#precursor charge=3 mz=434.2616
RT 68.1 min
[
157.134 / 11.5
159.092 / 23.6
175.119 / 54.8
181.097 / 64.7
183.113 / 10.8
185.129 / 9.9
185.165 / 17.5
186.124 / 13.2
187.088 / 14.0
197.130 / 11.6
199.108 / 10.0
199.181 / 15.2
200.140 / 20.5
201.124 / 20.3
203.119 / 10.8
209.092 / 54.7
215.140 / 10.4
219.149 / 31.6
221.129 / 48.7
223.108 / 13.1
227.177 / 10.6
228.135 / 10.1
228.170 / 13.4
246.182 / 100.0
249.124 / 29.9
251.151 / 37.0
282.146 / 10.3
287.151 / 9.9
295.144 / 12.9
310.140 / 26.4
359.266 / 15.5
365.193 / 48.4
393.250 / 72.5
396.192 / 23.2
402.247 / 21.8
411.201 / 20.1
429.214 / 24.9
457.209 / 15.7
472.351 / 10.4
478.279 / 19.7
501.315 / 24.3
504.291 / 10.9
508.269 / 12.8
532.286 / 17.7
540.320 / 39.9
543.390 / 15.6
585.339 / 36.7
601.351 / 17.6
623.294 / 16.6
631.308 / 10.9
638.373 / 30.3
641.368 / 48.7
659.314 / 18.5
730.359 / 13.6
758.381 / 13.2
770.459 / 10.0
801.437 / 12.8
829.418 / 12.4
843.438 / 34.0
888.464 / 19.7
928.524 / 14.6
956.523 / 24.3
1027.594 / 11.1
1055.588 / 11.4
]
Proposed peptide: VFREPEALIVK
Confidence in the match: 99%
Could also be: nothing close
Modified residues: none | Matched intensity: 19%
Explained peaks: a2 219.15 | y2-H2O 228.17 | y2 246.18 | y3 359.27 | y4 472.35 | a4 504.29 | b4 532.29 | y5 543.39 | y10++ 601.35 | b6 758.38 | b7 829.42 | a9 1027.59 | b9 1055.59

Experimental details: The protease used was trypsin. Measurements were performed with Q Exactive as the instrument.